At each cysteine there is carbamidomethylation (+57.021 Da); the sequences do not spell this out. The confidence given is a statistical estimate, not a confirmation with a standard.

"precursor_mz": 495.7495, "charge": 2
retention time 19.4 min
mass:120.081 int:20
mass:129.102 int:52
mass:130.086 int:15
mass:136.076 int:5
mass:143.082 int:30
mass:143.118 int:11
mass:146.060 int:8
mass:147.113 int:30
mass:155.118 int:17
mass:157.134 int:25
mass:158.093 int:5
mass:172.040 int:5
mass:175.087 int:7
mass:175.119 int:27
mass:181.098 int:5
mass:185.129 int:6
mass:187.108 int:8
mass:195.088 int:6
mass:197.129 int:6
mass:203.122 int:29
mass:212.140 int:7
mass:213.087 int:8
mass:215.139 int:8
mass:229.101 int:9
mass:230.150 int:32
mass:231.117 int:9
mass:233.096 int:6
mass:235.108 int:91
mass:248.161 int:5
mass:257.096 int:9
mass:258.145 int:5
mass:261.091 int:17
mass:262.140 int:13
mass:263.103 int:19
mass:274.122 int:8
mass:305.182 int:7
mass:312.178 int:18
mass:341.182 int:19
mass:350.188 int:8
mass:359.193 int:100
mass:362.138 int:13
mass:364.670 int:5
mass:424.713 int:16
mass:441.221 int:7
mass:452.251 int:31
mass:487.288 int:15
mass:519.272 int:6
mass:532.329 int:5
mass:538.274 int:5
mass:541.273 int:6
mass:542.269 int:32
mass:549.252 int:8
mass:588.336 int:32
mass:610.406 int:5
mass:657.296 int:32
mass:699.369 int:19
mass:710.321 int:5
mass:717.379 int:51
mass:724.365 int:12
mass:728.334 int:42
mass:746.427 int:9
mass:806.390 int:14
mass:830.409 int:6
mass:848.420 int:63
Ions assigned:
y1: 147.113
y2: 262.140
y3: 359.193
y4: 487.288
y5: 588.336
y6: 717.379
y7: 848.420
y7^2: 424.713
b1: 143.082
b2: 274.122
y1-18: 129.102
y1-17: 130.086
y3-18: 341.182
y6-18: 699.369
y6-18^2: 350.188
y7-18: 830.409
internal MET: 362.138
Assignment: [Carbamyl]-VMETKPDK
Estimated probability: 99%
Formula: C41H71N11O15S
Monoisotopic mass: 989.4852 Da
Share of listed intensity explained: 42%
From protein: Ubiquitin recognition factor in ER-associated degradation protein 1 (UFD1, Q92890)
Residues the ladder does not order: none

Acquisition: The sample is from Homo sapiens. Sample conditions: clinical group: histologically normal; time: adult; material: CD4+ T cells; extract: basic reversed-phase peptide fractionation; method: basic reversed-phase fractionation, LTQ Orbitrap Elite; fraction: 09. The proteins had been digested by trypsin. The experiment used HCD for fragmentation.